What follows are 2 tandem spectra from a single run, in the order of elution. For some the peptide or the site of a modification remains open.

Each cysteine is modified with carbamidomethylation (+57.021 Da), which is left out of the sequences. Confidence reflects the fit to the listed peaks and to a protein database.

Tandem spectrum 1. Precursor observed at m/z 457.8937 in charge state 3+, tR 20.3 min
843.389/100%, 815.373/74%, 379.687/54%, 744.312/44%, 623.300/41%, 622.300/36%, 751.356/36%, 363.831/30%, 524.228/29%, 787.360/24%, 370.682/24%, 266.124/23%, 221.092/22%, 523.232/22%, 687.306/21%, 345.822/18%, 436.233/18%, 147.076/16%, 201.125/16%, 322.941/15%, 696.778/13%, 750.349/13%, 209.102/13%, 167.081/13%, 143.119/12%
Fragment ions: no ion series assigned
Peptide: unknown

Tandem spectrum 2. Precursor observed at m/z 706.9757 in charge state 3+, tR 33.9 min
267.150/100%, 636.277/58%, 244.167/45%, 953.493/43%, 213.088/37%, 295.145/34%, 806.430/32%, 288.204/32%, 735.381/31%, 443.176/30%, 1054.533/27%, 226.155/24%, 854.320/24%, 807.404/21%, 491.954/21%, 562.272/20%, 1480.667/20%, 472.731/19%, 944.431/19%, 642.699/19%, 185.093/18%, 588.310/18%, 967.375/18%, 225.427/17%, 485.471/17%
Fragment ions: no ion series assigned
Peptide: unknown

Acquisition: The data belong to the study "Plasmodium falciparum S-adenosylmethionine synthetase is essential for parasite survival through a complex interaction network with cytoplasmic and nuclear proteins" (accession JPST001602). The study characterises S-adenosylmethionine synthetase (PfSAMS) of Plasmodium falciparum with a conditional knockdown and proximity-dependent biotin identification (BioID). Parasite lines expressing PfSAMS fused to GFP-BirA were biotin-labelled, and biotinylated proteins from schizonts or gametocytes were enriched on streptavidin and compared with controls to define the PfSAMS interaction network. Recorded for this sample: organism: Plasmodium falciparum; strain: NF54; extract: streptavidin pull-down of biotinylated proteins; method: nanoLC-MS/MS Orbitrap Exploris 480 DDA positive mode. Digestion enzyme: trypsin. Method used for fragmentation: HCD.